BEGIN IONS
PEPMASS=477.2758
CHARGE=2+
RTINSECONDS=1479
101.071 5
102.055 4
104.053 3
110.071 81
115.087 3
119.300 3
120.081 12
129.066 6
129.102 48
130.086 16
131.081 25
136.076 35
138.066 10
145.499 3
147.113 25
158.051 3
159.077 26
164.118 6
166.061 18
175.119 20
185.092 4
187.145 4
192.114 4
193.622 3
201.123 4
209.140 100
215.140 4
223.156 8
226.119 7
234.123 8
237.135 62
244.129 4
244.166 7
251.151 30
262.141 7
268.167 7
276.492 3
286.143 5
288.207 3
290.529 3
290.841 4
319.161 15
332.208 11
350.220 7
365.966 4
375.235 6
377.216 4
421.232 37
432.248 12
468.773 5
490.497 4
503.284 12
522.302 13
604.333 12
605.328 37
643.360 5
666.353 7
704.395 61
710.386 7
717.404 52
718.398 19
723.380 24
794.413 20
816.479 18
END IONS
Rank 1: HVLTALGN(+0.98)K (0.98)
Molecular formula: C42H72N12O13; Precursor error: +3.0 ppm; Neutral mass: 952.537 Da; Residues whose order the peaks leave open: none
Fragment assignments:
110.071	immonium H
129.102	y1-H2O
130.086	y1-NH3
147.113	y1
187.145	internal LT-CO
209.140	a2
215.140	internal LT
237.135	b2
244.129	y2-H2O
262.141	y2
286.143	internal LGN(+0.98)
319.161	y3
332.208	b3-H2O
350.220	b3
432.248	y4
503.284	y5
522.302	b5
604.333	y6
717.404	y7
816.479	y8

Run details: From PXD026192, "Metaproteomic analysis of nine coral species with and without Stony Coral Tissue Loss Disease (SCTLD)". Sample details: organism: Pseudodiploria clivosa; material: coral nubbin (tissue with skeleton). Protease used: trypsin. The experiment used Orbitrap Fusion Lumos as its mass spectrometer.